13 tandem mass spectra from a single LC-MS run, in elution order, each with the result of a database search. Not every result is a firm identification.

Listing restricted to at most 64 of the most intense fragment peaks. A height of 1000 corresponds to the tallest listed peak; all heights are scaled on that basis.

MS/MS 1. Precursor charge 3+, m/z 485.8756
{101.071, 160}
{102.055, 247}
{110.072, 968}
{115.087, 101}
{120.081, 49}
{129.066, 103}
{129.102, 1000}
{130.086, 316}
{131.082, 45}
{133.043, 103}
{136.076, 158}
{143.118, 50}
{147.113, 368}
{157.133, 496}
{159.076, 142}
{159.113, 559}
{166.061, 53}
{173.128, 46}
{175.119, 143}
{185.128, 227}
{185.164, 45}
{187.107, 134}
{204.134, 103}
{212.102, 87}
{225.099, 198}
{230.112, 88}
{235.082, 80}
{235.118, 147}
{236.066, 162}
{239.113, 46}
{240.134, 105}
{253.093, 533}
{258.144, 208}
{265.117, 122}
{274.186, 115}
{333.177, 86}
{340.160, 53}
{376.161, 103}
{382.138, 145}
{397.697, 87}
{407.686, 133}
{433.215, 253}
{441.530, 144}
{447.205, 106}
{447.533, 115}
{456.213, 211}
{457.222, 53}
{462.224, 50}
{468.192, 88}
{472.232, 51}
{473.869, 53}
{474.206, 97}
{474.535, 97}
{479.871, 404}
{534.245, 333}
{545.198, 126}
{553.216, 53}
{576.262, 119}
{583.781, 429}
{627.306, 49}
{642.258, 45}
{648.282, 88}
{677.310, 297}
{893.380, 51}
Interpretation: DHEYPHTNEE[Carbamidomethyl]K
Reliability: low
Competing matches: DHEYPHTNE[Carbamidomethyl]EK [very low]
The site of the modification is ambiguous.
Measured neutral mass: 1454.605 Da
Explained peaks for the leading candidate:
ion	m/z
y1	147.113
y2	333.177
y3	462.224
y4	576.262
y5	677.310
y6 2+	407.686
y7 2+	456.213
y10 3+	447.533
b2	253.093
b3	382.138
b4	545.198
b5	642.258
y1-H2O	129.102
y1-NH3	130.086
y7-H2O 2+	447.205
b2-H2O	235.082
b9-H2O 2+	553.216
a2	225.099
p-H2O 3+	479.871
Imm-E	102.055
Imm-H	110.072
Imm-Y	136.076

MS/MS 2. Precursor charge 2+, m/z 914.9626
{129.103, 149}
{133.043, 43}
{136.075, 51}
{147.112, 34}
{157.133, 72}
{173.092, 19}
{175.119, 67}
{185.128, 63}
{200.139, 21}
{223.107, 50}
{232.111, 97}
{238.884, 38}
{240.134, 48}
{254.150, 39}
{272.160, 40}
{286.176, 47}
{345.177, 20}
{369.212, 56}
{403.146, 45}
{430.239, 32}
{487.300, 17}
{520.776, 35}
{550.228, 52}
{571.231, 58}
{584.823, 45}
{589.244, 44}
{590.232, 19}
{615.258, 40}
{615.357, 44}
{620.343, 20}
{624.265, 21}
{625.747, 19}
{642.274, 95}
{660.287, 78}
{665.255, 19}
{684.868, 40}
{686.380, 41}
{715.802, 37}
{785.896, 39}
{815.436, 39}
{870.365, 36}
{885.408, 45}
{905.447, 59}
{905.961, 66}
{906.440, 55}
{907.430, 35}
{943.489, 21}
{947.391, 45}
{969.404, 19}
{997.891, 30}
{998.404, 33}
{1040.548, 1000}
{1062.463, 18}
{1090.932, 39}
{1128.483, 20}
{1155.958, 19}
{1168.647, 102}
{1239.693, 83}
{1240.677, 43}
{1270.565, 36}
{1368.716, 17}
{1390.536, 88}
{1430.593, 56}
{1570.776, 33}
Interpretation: GSLSDEAKPQAEQQLAR with an M+1 precursor
Reliability: high
Chemical formula: C75H126N24O29; Bond coverage: 11 of 16; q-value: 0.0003; From protein: Ankyrin repeat protein 1 (GL50803_0013766, A0A644F2F6); Position in protein: 606-622; Measured neutral mass: 1827.911 Da (M+1 peak)
Explained peaks:
ion	m/z
y1	175.119
y4	487.300
y5	615.357
y7	815.436
y8	943.489
y9	1040.548
y9 2+	520.776
y10	1168.647
y10 2+	584.823
y11	1239.693
y11 2+	620.343
y12	1368.716
y12 2+	684.868
y14	1570.776
y14 2+	785.896
b4	345.177
b6	589.244
b7	660.287
b3-H2O	240.134
b6-H2O	571.231
b7-H2O	642.274
p-H2O 2+	905.447
p-NH3 2+	905.961
LA-CO internal	157.133
LA internal	185.128
AK internal	200.139
SDEA internal	403.146

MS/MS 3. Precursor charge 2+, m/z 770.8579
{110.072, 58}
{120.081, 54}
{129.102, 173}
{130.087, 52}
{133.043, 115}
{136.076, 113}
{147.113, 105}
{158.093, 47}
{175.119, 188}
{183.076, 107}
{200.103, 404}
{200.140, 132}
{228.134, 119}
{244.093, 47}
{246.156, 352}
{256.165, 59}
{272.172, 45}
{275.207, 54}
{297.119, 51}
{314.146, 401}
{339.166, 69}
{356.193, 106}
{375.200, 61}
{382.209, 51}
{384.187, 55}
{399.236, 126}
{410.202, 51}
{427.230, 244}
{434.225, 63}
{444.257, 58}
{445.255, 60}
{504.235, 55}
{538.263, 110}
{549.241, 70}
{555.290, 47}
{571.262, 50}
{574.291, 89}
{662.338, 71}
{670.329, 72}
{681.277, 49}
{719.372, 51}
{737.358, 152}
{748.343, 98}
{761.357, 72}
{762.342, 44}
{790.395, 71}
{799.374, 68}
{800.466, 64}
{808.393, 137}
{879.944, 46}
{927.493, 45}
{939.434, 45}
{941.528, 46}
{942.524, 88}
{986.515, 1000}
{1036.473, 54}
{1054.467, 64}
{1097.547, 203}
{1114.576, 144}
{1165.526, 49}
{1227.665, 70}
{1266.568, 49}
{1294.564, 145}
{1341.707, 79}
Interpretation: LGNAKEEM[Oxidation]FEEAR with an M+1 precursor
Reliability: low
Measured neutral mass: 1539.701 Da (M+1 peak)
Explained peaks:
ion	m/z
y1	175.119
y2	246.156
y3	375.200
b4	356.193
b9	1036.473
b10	1165.526
b11	1294.564
y1-NH3	158.093
b4-NH3	339.166
a11	1266.568
p-H2O 2+	761.357
Imm-F	120.081

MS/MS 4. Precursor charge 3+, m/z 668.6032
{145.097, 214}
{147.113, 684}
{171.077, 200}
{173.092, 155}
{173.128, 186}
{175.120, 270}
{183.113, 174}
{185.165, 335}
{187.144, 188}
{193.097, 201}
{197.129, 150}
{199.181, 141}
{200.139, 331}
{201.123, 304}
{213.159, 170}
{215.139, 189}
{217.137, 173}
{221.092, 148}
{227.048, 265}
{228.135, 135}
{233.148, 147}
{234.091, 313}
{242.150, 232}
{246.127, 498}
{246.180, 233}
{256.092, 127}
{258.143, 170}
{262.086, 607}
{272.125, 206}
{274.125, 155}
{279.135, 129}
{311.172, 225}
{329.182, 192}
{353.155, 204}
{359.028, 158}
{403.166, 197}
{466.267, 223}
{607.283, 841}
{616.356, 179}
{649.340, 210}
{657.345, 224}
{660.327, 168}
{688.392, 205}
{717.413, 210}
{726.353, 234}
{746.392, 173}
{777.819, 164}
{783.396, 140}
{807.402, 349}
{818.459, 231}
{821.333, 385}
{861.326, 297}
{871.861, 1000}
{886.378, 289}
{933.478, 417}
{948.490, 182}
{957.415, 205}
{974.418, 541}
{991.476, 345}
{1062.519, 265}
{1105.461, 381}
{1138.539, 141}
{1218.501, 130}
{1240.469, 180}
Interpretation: no reliable match
Measured neutral mass: 2002.788 Da

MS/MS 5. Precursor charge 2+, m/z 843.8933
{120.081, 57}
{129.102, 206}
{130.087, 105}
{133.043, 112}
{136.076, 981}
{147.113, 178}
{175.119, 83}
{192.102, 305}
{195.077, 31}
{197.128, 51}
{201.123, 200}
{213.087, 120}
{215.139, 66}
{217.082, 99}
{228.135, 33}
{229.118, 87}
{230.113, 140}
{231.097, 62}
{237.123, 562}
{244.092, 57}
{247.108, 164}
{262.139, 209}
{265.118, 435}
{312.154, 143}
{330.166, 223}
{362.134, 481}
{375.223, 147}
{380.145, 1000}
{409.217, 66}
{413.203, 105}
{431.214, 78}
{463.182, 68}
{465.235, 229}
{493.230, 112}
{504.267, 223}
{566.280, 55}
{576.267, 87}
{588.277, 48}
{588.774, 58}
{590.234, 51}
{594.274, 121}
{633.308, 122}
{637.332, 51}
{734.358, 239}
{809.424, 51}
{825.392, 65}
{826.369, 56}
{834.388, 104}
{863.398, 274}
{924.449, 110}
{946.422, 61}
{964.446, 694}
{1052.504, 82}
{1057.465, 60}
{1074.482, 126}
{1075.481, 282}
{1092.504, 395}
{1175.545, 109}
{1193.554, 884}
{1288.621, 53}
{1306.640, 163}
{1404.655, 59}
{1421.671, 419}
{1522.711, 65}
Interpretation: YTDLTQTETEELDK with an M+1 precursor
Reliability: high
Chemical formula: C71H112N16O31; Bond coverage: 13 of 13; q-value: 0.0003; From protein: CFAP65-like ninth Ig-like domain-containing protein (GL50803_009134, A8BH74); Position in protein: 2346-2359; Measured neutral mass: 1685.772 Da (M+1 peak)
Explained peaks:
ion	m/z
y1	147.113
y2	262.139
y3	375.223
y4	504.267
y5	633.308
y6	734.358
y7	863.398
y8	964.446
y9	1092.504
y10	1193.554
y11	1306.640
y12	1421.671
y13	1522.711
b2	265.118
b3	380.145
b4	493.230
b5	594.274
y1-H2O	129.102
y1-NH3	130.087
y9-NH3	1075.481
y10-H2O	1175.545
y10-H2O 2+	588.277
y11-H2O	1288.621
b2-H2O	247.108
b3-H2O	362.134
b5-H2O	576.267
a2	237.123
a4	465.235
a5	566.280
p-H2O 2+	834.388
LT-H2O internal	197.128
DL-CO internal	201.123
TE-H2O internal	213.087
LT internal	215.139
TD internal	217.082
DL internal	229.118
TQ internal	230.113
TE internal	231.097
TDL-H2O internal	312.154
TDL internal	330.166
TDLT internal	431.214
Imm-Y	136.076
y10-H2O 2+ isotope	588.774

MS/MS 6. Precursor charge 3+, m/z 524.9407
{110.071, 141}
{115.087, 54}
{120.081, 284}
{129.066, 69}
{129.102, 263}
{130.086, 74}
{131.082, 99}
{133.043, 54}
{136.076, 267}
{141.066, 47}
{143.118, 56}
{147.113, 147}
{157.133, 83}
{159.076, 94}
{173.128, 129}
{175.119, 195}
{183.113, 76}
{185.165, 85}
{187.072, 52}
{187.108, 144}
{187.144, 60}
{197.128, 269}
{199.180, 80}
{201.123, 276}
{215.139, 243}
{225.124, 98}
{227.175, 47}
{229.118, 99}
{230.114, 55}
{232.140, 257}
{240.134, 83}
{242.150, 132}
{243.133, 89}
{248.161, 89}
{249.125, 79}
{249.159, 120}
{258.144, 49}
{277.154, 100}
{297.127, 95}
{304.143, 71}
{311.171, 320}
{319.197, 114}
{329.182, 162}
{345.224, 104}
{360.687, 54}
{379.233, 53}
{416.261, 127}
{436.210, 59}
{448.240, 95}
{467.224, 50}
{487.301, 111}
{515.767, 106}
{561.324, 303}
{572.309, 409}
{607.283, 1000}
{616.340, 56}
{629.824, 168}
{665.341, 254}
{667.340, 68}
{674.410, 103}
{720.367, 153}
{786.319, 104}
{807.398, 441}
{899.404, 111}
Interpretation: ELADLREEEAAGLR with an M+1 precursor
Reliability: high
Chemical formula: C65H110N20O25; Bond coverage: 9 of 13; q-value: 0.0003; From protein: Axoneme-associated protein GASP-180 (GL50803_0016745, A8BBT5); Position in protein: 584-597; Measured neutral mass: 1571.800 Da (M+1 peak)
Explained peaks:
ion	m/z
y1	175.119
y3	345.224
y4	416.261
y5	487.301
y6	616.340
y9 2+	515.767
y10 2+	572.309
y11 2+	629.824
y12 2+	665.341
b2	243.133
b2-H2O	225.124
a2	215.139
AGL internal	242.150

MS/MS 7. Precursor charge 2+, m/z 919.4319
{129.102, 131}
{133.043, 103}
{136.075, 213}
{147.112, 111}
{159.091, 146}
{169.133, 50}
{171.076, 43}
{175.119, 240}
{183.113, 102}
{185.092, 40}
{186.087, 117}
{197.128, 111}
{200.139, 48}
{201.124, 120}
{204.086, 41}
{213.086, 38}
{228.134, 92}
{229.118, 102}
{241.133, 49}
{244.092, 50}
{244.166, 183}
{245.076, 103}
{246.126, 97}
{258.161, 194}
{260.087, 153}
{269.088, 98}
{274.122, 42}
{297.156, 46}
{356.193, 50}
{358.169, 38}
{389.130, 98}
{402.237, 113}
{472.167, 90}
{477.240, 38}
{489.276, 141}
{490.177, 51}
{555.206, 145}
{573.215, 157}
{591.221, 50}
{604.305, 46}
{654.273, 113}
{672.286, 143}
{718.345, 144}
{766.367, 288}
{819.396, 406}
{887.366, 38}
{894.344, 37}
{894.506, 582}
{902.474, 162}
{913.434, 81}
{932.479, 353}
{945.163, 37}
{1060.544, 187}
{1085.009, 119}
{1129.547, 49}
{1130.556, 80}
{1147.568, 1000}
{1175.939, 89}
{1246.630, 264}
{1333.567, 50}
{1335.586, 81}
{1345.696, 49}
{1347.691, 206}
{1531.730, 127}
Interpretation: SGDETTVSQLTNDSNLR with an M+1 precursor
Reliability: high
Chemical formula: C72H121N23O33; Bond coverage: 12 of 16; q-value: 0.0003; From protein: Coiled-coil protein (GL50803_009515, A8BNH0); Position in protein: 724-740; Measured neutral mass: 1836.849 Da (M+1 peak)
Explained peaks:
ion	m/z
y1	175.119
y4	489.276
y5	604.305
y6	718.345
y7	819.396
y8	932.479
y9	1060.544
y10	1147.568
y11	1246.630
y12	1347.691
b3	260.087
b4	389.130
b5	490.177
b6	591.221
y10-H2O	1129.547
b5-H2O	472.167
b6-H2O	573.215
b7-H2O	672.286
b9-H2O	887.366
TV-H2O internal	183.113
NL-CO internal	200.139
TV internal	201.124
NL internal	228.134
DE internal	245.076
y10-H2O isotope	1130.556

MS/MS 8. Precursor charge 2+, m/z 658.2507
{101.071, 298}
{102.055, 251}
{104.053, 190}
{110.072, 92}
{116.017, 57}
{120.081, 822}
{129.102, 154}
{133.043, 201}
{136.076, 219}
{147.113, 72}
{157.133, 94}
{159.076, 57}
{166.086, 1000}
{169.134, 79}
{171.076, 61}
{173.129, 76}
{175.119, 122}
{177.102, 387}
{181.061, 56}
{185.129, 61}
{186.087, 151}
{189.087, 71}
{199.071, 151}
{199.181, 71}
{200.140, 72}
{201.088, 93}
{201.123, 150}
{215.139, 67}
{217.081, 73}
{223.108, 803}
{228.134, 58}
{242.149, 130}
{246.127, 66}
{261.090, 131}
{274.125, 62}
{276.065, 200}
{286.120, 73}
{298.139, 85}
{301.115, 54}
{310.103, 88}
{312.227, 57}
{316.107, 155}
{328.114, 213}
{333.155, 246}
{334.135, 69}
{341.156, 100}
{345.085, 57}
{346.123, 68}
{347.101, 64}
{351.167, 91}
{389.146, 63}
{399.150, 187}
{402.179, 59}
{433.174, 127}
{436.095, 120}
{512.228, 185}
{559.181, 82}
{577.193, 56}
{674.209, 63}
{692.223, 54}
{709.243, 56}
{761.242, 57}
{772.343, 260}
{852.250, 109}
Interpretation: ESEAC[Carbamidomethyl]DC[Carbamidomethyl]LQGF
Reliability: high
Chemical formula: C52H78N14O22S2; Error: +0.9 ppm; Bond coverage: 8 of 10; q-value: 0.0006; From protein: Tubulin beta chain (GL50803_00101291, A8BEI6); Position in protein: 123-133; Measured neutral mass: 1314.487 Da; Peptide ends: one end was not made by the enzyme
Explained peaks:
ion	m/z
y1	166.086
y2	223.108
y3	351.167
b2	217.081
b3	346.123
b5	577.193
b6	692.223
b7	852.250
y3-H2O	333.155
y3-NH3	334.135
b2-H2O	199.071
b3-H2O	328.114
b4-H2O	399.150
b5-H2O	559.181
b6-H2O	674.209
a1	102.055
a2	189.087
QG internal	186.087
EA internal	201.088
LQ internal	242.149
C[Carbamidomethyl]D internal	276.065
AC[Carbamidomethyl]D internal	347.101
DC[Carbamidomethyl]L internal	389.146
C[Carbamidomethyl]LQ internal	402.179
C[Carbamidomethyl]DC[Carbamidomethyl] internal	436.095
Imm-Q	101.071
Imm-F	120.081
Imm-C(cam)	133.043

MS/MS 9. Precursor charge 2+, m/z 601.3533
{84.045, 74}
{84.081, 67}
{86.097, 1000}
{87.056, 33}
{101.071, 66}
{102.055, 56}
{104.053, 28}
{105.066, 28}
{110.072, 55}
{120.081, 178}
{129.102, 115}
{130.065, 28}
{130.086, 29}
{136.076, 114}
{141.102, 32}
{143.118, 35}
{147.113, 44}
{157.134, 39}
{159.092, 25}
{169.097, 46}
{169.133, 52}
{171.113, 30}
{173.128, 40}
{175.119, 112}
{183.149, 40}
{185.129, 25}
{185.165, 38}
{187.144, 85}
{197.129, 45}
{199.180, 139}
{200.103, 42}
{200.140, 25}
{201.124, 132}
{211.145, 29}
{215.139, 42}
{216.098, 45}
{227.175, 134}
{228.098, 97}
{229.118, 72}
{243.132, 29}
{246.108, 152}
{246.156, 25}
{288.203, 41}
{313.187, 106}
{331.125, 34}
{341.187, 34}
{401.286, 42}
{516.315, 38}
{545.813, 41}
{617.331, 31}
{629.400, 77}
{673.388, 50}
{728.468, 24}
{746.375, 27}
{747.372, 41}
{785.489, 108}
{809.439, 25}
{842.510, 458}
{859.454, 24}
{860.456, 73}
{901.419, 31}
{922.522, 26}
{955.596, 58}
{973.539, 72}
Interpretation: SGTIGGVLDIIR with an M+1 precursor
Reliability: high
Chemical formula: C52H93N15O17; Bond coverage: 9 of 11; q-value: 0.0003; From protein: Cation-transporting ATPase 2 (GL50803_0092246, A8BAT6); Position in protein: 1131-1142; Measured neutral mass: 1200.692 Da (M+1 peak)
Explained peaks:
ion	m/z
y1	175.119
y2	288.203
y3	401.286
y4	516.315
y5	629.400
y6	728.468
y7	785.489
y8	842.510
y9	955.596
b3	246.108
b3-H2O	228.098
b4-H2O	341.187
IG-CO internal	143.118
IG internal	171.113
TI-CO internal	187.144
TI-H2O internal	197.129
II-CO internal	199.180
LD-CO internal	201.124
TI internal	215.139
II internal	227.175
LD internal	229.118
Imm-L/I	86.097

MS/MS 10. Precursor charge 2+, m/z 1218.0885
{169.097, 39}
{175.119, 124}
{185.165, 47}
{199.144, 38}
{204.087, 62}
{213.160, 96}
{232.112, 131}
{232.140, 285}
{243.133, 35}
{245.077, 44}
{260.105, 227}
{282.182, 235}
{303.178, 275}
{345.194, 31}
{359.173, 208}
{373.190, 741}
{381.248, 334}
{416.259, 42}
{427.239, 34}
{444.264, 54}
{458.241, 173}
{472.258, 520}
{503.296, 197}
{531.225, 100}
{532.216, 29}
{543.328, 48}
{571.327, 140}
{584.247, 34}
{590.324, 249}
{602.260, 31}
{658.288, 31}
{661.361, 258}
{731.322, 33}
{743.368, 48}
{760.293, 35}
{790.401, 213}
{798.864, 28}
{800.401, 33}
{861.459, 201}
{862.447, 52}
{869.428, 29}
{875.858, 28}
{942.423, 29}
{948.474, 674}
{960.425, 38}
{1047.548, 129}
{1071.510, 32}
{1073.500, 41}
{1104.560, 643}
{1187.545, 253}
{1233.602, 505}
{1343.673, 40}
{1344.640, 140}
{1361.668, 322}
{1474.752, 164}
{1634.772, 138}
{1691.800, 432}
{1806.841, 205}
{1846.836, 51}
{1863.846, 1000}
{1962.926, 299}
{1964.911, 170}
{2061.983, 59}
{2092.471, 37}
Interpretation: VIC[Carbamidomethyl]VVGDGC[Carbamidomethyl]LQEGVSAEASSLAGR with an M+1 precursor
Reliability: high
Chemical formula: C99H168N30O37S2; Bond coverage: 21 of 23; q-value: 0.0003; From protein: Transketolase (GL50803_009704, A8BVD3); Position in protein: 147-170; Measured neutral mass: 2434.162 Da (M+1 peak)
Explained peaks:
ion	m/z
y1	175.119
y2	232.140
y3	303.178
y4	416.259
y5	503.296
y6	590.324
y7	661.361
y8	790.401
y10	948.474
y11	1047.548
y12	1104.560
y13	1233.602
y14	1361.668
y15	1474.752
y16	1634.772
y17	1691.800
y18	1806.841
y19	1863.846
y20	1962.926
y21	2061.983
b2	213.160
b3	373.190
b4	472.258
b5	571.327
b7	743.368
b8	800.401
b9	960.425
b10	1073.500
y14-H2O	1343.673
y14-NH3	1344.640
y19-NH3	1846.836
b9-H2O	942.423
a2	185.165
a3	345.194
a4	444.264
a5	543.328
VV internal	199.144
C[Carbamidomethyl]V-CO internal	232.112
C[Carbamidomethyl]V internal	260.105
C[Carbamidomethyl]VV internal	359.173
C[Carbamidomethyl]LQE internal	531.225

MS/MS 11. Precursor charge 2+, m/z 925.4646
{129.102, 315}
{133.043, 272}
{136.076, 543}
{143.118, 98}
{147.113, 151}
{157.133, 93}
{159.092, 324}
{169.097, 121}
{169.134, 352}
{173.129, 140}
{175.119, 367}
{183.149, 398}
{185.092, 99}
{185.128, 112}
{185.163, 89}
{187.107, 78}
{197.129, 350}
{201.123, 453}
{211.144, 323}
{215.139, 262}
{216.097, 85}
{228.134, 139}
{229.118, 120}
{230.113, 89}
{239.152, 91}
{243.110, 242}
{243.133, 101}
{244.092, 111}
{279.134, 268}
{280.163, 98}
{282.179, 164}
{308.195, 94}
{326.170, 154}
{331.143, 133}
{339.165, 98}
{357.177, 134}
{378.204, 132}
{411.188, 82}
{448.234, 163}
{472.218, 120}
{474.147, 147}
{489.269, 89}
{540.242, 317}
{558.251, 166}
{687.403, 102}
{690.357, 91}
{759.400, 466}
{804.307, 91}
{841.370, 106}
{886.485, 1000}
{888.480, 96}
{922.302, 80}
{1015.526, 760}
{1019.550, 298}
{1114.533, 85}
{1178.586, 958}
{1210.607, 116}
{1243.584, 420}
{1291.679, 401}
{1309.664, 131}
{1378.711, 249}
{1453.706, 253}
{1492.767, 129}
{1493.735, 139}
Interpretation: DIQNSLYEPVEILC[Carbamidomethyl]R with an M+1 precursor
Reliability: high
Chemical formula: C80H129N21O27S; Bond coverage: 10 of 14; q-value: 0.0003; From protein: Uncharacterized protein (GL50803_0095254, A8BB92); Position in protein: 182-196; Measured neutral mass: 1848.915 Da (M+1 peak)
Explained peaks:
ion	m/z
y1	175.119
y3	448.234
y5	690.357
y7	886.485
y8	1015.526
y9	1178.586
y10	1291.679
y11	1378.711
y12	1492.767
b2	229.118
b3	357.177
b5	558.251
b3-H2O	339.165
b5-H2O	540.242
a2	201.123
PV-CO internal	169.134
PV internal	197.129
EI-CO internal	215.139
QN internal	243.110
EI internal	243.133
EPV internal	326.170
Imm-C(cam)	133.043
Imm-Y	136.076

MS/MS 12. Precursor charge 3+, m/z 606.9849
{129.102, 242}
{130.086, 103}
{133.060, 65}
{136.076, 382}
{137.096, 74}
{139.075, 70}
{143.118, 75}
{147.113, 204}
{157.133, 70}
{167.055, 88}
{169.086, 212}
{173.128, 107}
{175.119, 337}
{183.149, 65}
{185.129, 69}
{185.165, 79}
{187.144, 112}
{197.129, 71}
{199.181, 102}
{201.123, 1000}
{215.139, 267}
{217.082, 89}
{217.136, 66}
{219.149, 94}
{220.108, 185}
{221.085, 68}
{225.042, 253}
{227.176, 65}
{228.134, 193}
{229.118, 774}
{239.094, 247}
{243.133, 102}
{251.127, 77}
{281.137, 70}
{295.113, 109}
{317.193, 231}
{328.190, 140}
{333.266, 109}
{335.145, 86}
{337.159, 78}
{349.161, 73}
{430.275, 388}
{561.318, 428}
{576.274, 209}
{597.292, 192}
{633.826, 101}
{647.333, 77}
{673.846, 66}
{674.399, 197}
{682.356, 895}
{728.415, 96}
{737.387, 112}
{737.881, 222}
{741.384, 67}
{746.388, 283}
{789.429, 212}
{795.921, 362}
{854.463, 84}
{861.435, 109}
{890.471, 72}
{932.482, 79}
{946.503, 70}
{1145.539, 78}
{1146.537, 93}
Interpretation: DIVQPPSGLTDLMIAAR with a sodium ion in place of a proton (+21.982 Da) (unlocalised)
Reliability: fairly high
From protein: Kinase, NEK (GL50803_0015409, A8BH19); Position in protein: 315-331; Measured neutral mass: 1817.933 Da
Explained peaks:
ion	m/z
y1	175.119
y3	317.193
y4	430.275
y5	561.318
y6	674.399
y12 2+	633.826
y13 2+	682.356
y14 2+	746.388
y15 2+	795.921
b2	229.118
b3	328.190
b7	737.387
b11	1145.539
y13-NH3 2+	673.846
y14-NH3 2+	737.881
b9-NH3	890.471
a2	201.123
IA-CO internal	157.133
IA internal	185.129
LT-CO internal	187.144
LT-H2O internal	197.129
LT internal	215.139
VQ internal	228.134
b11 isotope	1146.537

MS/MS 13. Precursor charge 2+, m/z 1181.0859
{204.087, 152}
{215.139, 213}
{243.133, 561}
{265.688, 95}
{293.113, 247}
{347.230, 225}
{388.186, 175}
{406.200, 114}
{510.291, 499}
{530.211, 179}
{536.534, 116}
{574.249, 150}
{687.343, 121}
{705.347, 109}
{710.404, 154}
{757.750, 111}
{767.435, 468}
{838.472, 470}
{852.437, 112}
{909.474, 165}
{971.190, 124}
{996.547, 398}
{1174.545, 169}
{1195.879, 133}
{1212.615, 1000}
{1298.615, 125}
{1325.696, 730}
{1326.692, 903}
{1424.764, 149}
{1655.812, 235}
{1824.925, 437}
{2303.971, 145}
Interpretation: ELYEGLDDVLSESAAGTVYSLK with an M+2 precursor
Reliability: high
Chemical formula: C104H163N23O39; Bond coverage: 13 of 21; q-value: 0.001; From protein: Kinase, NEK (GL50803_00112518, A8B9W0); Position in protein: 22-43; Measured neutral mass: 2360.157 Da (M+2 peak)
Explained peaks:
ion	m/z
y3	347.230
y4	510.291
y6	710.404
y7	767.435
y8	838.472
y10	996.547
y12	1212.615
y13	1325.696
y14	1424.764
y18	1824.925
b2	243.133
b3	406.200
b6	705.347
b3-H2O	388.186
b5-H2O	574.249
b6-H2O	687.343
a2	215.139
YE internal	293.113
y13 isotope	1326.692

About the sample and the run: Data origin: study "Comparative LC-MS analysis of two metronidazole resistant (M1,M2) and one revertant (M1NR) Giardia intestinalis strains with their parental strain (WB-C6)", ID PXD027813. The sample material stems from Giardia lamblia ATCC 50803. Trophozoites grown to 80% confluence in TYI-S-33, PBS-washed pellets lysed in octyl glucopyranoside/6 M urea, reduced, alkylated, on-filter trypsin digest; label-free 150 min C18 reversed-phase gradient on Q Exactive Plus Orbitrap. Sample conditions: material: trophozoite cells; medium: TYI-S-33; strain: WB-C6; genotype: parental, metronidazole sensitive. Digestion enzyme: trypsin. Mass spectrometer: Q Exactive Plus. Fragmentation method: HCD.